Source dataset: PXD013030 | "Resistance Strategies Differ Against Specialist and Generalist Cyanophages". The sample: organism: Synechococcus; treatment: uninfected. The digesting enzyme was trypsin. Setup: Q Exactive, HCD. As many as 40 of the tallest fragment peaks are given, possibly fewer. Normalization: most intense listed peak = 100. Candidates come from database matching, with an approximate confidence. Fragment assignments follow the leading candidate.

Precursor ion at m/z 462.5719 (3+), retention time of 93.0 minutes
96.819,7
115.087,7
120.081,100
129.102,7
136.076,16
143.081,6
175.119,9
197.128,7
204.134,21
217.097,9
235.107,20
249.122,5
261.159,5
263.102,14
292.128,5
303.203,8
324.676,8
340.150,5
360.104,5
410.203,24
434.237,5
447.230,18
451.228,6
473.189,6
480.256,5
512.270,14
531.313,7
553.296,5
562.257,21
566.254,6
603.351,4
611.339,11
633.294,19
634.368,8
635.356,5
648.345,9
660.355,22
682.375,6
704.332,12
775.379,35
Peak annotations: 175.119 y1 +R | 447.230 y4 +SQG | 562.257 y5 +D | 633.294 y6 +A | 704.332 y7 +A | 512.270 b5 | 611.339 b6 +V | 682.375 b7 +A
Rank 1: PLTEAVAAADSQGR
Estimated probability: 0.99
Modified residues: none | Calculated mass: 1384.6947 Da | Backbone bonds with an ion: 7 of 13 | Observed mass: 1384.694 Da